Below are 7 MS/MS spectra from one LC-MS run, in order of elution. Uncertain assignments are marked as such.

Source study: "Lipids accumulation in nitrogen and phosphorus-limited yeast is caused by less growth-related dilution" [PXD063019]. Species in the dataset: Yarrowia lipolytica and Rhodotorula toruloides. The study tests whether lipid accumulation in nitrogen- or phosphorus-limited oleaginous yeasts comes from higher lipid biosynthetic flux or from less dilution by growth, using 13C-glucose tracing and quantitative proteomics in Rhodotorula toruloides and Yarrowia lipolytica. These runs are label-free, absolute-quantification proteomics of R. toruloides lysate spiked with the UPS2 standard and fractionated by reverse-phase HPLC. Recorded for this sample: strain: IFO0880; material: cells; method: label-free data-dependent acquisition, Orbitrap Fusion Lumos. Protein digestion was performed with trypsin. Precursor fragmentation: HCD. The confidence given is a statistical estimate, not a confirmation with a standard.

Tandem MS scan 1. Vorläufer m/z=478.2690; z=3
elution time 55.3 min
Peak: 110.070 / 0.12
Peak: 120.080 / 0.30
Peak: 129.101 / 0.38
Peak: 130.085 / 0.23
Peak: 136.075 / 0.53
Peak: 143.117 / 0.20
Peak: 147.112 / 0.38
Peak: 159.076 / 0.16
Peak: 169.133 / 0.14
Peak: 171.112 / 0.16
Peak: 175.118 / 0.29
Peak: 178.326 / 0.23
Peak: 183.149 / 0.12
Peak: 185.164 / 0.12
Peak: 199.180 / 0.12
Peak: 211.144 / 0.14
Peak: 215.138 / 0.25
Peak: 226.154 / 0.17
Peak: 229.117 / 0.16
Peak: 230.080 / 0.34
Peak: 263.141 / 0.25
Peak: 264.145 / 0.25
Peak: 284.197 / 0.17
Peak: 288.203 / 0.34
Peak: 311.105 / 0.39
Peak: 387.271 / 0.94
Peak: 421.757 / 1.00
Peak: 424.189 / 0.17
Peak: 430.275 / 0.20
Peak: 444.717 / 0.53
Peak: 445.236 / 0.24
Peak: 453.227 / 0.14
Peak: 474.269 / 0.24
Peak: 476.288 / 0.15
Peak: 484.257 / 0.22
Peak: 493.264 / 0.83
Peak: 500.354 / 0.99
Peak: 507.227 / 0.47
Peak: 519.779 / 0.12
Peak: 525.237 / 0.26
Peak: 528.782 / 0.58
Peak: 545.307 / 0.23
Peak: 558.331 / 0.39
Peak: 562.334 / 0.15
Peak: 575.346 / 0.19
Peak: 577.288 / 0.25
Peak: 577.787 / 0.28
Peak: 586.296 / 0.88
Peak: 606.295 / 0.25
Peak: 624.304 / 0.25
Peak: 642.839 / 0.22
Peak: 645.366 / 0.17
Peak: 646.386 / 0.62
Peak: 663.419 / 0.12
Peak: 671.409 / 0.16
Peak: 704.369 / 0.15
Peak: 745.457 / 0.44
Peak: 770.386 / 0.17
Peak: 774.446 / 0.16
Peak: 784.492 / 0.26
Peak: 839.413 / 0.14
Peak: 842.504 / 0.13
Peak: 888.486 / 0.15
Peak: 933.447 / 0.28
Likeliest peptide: KPTFAN(-nh3)QYLVIR
P(correct): 0.45
Runners-up: KPTFANQ(-nh3)YLVIR (confidence 0.30)
Fragment assignments, taking the likeliest candidate: [(120.080, "immonium F"), (136.075, "immonium Y"), (175.118, "y1"), (226.154, "b2"), (288.203, "y2"), (387.271, "y3"), (474.269, "b4"), (500.354, "y4"), (545.307, "b5"), (624.304, "b6-H2O"), (646.386, "y5-NH3"), (663.419, "y5"), (770.386, "b7"), (774.446, "y6-NH3"), (888.486, "y7"), (933.447, "b8")]

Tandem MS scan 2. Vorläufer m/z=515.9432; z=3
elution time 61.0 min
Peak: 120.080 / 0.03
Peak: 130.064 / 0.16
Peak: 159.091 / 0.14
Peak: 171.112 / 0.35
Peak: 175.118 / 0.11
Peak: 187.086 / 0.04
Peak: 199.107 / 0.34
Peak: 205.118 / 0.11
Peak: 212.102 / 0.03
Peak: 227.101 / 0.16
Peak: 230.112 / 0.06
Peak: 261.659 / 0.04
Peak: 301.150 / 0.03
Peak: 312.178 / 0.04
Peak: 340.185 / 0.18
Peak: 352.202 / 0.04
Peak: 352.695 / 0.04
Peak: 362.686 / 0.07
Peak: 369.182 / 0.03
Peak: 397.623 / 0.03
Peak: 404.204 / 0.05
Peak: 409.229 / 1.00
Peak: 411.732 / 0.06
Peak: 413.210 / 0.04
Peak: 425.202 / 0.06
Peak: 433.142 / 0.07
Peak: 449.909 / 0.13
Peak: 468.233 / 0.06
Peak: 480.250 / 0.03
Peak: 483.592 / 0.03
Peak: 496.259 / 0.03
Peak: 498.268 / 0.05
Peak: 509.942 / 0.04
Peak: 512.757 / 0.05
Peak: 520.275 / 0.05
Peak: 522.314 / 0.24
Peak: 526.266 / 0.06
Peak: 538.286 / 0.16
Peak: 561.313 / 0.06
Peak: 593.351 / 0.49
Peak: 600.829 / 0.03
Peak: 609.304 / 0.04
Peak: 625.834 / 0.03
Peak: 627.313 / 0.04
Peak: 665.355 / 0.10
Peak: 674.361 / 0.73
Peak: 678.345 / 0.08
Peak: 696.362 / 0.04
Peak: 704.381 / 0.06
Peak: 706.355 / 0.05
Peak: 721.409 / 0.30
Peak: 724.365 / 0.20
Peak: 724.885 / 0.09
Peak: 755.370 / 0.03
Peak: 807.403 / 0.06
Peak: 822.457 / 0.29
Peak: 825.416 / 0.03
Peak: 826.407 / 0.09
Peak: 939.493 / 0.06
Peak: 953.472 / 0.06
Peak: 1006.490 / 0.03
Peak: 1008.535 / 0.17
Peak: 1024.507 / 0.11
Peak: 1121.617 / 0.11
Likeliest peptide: PTPELWTQALPHR
P(correct): 0.99
Runners-up: -
Backbone bonds with an ion: 12 of 12
Fragment assignments: [(159.091, "immonium W"), (171.112, "a2"), (175.118, "y1"), (199.107, "b2"), (205.118, "y3++"), (212.102, "int. TQ-H2O"), (227.101, "int. PE"), (230.112, "int. TQ"), (261.659, "y4++"), (301.150, "int. TQA"), (312.178, "y2"), (340.185, "int. PEL"), (352.695, "y6-NH3++"), (409.229, "y3"), (411.732, "y7++"), (425.202, "b4"), (449.909, "y11+++"), (483.592, "y12+++"), (496.259, "y8-NH3++"), (509.942, "precursor-H2O+++"), (520.275, "b5-H2O"), (522.314, "y4"), (526.266, "int. PELW"), (538.286, "b5"), (561.313, "y9++"), (593.351, "y5"), (625.834, "y10++"), (627.313, "int. PELWT"), (665.355, "y11-H2O++"), (674.361, "y11++"), (704.381, "y6-NH3"), (706.355, "b6-H2O"), (721.409, "y6"), (724.365, "b6"), (724.885, "y12++"), (755.370, "int. PELWTQ"), (807.403, "b7-H2O"), (822.457, "y7"), (825.416, "b7"), (953.472, "b8"), (1006.490, "b9-H2O"), (1008.535, "y8"), (1024.507, "b9"), (1121.617, "y9")]

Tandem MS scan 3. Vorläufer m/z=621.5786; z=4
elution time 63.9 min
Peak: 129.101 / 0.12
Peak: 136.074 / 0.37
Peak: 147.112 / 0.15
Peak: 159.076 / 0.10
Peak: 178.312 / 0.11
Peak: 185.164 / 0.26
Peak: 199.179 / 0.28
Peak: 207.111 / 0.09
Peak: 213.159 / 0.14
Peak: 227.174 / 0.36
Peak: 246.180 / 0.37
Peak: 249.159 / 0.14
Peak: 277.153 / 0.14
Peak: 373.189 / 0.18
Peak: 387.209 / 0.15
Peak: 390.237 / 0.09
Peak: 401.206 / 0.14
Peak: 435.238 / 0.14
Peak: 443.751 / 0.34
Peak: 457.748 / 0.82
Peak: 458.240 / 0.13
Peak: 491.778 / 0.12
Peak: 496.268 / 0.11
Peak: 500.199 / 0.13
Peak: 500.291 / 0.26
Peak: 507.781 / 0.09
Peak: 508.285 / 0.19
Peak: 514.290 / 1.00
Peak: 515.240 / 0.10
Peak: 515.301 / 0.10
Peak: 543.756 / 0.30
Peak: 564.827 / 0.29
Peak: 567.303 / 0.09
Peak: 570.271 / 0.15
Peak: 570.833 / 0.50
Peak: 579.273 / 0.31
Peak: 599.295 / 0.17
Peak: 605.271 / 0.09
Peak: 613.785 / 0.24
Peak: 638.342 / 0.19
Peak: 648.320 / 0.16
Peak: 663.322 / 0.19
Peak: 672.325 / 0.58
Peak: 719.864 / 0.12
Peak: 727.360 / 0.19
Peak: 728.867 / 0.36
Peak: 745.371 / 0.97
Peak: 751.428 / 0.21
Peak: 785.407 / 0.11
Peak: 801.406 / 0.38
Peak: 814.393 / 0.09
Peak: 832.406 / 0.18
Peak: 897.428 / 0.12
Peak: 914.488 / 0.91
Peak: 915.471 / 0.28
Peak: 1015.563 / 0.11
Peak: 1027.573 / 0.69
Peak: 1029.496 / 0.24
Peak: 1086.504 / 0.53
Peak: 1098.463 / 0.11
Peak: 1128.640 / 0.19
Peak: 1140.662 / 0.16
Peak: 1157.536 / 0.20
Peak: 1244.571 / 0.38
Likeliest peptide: MKHVAAYLLLVSAGNT(-h2o)SPSAEDVK
P(correct): 0.80
Runners-up: MKHVAAYLLLVSAGNTS(-h2o)PSAEDVK (confidence 0.05)
Fragment assignments, taking the likeliest candidate: [(129.101, "y1-H2O"), (136.074, "immonium Y"), (147.112, "y1"), (159.076, "int. SA"), (185.164, "int. LV-CO"), (199.179, "int. LL-CO"), (213.159, "int. LV"), (227.174, "int. LL"), (246.180, "y2"), (249.159, "int. YL-CO"), (277.153, "int. YL"), (373.189, "y7++"), (390.237, "int. YLL"), (401.206, "b7++"), (457.748, "b8++"), (496.268, "b4"), (500.199, "int. PSAED"), (514.290, "b9++"), (515.240, "y10++"), (543.756, "y11++"), (567.303, "b5"), (570.271, "y12-H2O++"), (570.833, "b10++"), (579.273, "y12++"), (613.785, "y13-H2O++"), (638.342, "b6"), (648.320, "y6"), (663.322, "y14-H2O++"), (672.325, "y14++"), (719.864, "y15-H2O++"), (727.360, "y7-H2O"), (728.867, "y15++"), (745.371, "y7"), (785.407, "y16++"), (801.406, "b7"), (814.393, "y8-H2O"), (832.406, "y8"), (897.428, "y9-H2O"), (914.488, "b8"), (1027.573, "b9"), (1086.504, "y11"), (1140.662, "b10"), (1157.536, "y12"), (1244.571, "y13")]

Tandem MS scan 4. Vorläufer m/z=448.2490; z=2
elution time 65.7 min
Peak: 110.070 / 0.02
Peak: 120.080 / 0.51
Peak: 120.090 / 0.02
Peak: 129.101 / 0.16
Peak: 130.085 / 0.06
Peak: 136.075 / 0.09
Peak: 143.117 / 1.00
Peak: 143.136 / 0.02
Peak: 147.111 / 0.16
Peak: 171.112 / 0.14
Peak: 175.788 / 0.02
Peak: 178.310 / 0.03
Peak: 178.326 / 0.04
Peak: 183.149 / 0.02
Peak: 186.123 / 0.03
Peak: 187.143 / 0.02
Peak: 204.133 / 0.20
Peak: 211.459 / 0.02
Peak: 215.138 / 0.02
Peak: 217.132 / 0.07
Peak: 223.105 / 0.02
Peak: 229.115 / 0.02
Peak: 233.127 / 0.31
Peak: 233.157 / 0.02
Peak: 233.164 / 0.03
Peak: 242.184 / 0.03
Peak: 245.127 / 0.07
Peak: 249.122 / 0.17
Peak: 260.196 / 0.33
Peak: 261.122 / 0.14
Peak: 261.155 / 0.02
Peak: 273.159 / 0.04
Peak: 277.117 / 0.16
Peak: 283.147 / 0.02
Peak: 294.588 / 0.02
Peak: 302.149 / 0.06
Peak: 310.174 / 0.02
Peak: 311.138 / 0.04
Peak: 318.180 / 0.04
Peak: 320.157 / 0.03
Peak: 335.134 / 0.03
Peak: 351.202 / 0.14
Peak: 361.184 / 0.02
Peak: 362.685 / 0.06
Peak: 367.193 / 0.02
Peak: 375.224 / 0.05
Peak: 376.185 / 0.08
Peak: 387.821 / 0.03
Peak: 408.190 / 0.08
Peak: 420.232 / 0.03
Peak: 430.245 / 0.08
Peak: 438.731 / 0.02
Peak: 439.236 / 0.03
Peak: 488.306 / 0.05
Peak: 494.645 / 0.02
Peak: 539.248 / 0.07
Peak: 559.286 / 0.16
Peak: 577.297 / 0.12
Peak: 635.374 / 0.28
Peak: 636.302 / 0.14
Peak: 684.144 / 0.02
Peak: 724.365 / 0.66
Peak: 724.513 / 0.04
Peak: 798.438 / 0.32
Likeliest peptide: PYFLDLK
P(correct): 0.99
Runners-up: -
Backbone bonds with an ion: 6 of 6
Fragment assignments: [(120.080, "immonium F"), (129.101, "y1-H2O"), (130.085, "y1-NH3"), (136.075, "immonium Y"), (147.111, "y1"), (233.127, "a2"), (242.184, "y2-H2O"), (260.196, "y2"), (261.122, "b2"), (375.224, "y3"), (376.185, "int. FLD"), (408.190, "b3"), (488.306, "y4"), (539.248, "int. YFLD"), (635.374, "y5"), (636.302, "b5"), (798.438, "y6")]

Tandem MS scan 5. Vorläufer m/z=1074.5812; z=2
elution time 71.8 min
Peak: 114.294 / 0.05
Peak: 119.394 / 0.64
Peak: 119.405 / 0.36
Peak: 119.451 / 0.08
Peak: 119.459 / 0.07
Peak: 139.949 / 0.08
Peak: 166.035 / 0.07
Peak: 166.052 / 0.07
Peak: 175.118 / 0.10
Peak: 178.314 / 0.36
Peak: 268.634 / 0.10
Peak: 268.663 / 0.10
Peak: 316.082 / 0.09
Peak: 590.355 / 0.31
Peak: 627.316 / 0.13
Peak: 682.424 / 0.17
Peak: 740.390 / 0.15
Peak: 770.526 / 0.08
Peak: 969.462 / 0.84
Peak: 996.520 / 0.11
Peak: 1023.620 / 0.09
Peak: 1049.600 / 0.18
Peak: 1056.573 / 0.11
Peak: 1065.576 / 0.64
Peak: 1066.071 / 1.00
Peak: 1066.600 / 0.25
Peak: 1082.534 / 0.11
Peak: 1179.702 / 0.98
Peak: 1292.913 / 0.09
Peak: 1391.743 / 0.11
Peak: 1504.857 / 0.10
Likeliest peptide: PGGSQTVINDIPMRPLPLSR
P(correct): 0.90
Runners-up: -
Backbone bonds with an ion: 5 of 19
Fragment assignments: [(175.118, "y1"), (590.355, "y10++"), (682.424, "y6"), (740.390, "b8"), (969.462, "b10"), (1049.600, "y9-NH3"), (1065.576, "precursor-H2O++"), (1066.071, "precursor-NH3++"), (1082.534, "b11"), (1179.702, "y10"), (1391.743, "y12-NH3")]

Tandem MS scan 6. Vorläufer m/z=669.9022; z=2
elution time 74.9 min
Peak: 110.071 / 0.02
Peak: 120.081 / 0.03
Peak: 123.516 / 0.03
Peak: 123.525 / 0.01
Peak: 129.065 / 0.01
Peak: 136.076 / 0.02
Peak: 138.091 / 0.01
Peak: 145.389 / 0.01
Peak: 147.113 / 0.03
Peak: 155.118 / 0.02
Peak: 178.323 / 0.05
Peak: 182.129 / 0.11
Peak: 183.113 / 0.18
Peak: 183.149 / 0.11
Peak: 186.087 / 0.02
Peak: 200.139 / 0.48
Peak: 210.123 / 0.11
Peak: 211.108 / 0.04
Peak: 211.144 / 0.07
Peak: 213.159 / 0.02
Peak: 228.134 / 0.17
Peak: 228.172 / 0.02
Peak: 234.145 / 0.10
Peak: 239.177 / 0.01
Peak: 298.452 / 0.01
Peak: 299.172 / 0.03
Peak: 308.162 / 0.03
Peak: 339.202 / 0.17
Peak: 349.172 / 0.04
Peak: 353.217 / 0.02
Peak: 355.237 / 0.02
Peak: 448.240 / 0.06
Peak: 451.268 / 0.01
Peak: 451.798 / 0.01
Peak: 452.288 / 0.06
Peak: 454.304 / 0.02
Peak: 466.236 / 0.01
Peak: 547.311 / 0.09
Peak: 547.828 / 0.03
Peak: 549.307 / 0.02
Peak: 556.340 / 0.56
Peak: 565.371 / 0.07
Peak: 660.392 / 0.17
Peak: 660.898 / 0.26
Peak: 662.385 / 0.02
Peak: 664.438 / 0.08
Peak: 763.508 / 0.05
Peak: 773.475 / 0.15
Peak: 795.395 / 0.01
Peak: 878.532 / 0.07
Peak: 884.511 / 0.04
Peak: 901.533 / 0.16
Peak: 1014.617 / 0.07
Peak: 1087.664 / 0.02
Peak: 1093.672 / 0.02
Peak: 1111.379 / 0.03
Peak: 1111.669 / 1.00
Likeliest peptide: QVPLQILVVDSK
P(correct): 0.99
Runners-up: -
Backbone bonds with an ion: 10 of 11
Fragment assignments: [(147.113, "y1"), (183.149, "int. PL-CO"), (200.139, "a2"), (210.123, "b2-H2O"), (211.108, "b2-NH3"), (211.144, "int. PL"), (213.159, "int. LV"), (228.134, "b2"), (234.145, "y2"), (308.162, "b3-NH3"), (339.202, "int. PLQ"), (349.172, "y3"), (355.237, "int. LQI"), (448.240, "y4"), (451.268, "y8++"), (452.288, "int. PLQI"), (454.304, "int. QILV"), (547.311, "y5"), (547.828, "y10-NH3++"), (549.307, "b5-NH3"), (556.340, "y10++"), (565.371, "int. PLQIL"), (660.392, "y6"), (660.898, "precursor-H2O++"), (662.385, "b6-NH3"), (664.438, "int. PLQILV"), (773.475, "y7"), (884.511, "y8-NH3"), (901.533, "y8"), (1014.617, "y9"), (1111.669, "y10")]

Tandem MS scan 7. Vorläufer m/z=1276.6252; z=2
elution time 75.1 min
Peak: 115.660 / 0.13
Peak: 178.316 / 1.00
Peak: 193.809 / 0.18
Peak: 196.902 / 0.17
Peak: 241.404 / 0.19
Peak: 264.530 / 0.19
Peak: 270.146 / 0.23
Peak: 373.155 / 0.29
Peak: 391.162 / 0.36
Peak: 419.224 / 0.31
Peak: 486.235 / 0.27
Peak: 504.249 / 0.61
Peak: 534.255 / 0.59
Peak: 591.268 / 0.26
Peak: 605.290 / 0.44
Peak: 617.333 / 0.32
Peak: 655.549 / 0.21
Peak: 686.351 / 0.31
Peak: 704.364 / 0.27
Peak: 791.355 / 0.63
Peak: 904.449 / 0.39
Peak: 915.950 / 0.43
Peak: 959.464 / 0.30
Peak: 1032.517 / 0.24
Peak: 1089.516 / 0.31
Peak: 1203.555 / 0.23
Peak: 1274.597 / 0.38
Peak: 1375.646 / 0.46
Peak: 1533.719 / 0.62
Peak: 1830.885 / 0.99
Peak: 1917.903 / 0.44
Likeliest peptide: SFSSILSPSLSATANGGALGEAN(deam)GASGK
P(correct): 0.90
Runners-up: -
Backbone bonds with an ion: 12 of 27
Fragment assignments: [(391.162, "b4-H2O"), (419.224, "y5"), (504.249, "b5-H2O"), (534.255, "y6"), (605.290, "y7"), (617.333, "b6-H2O"), (704.364, "b7-H2O"), (791.355, "y9"), (904.449, "y10"), (915.950, "y21++"), (959.464, "y22++"), (1089.516, "y13"), (1203.555, "y14"), (1274.597, "y15"), (1375.646, "y16"), (1533.719, "y18"), (1830.885, "y21"), (1917.903, "y22")]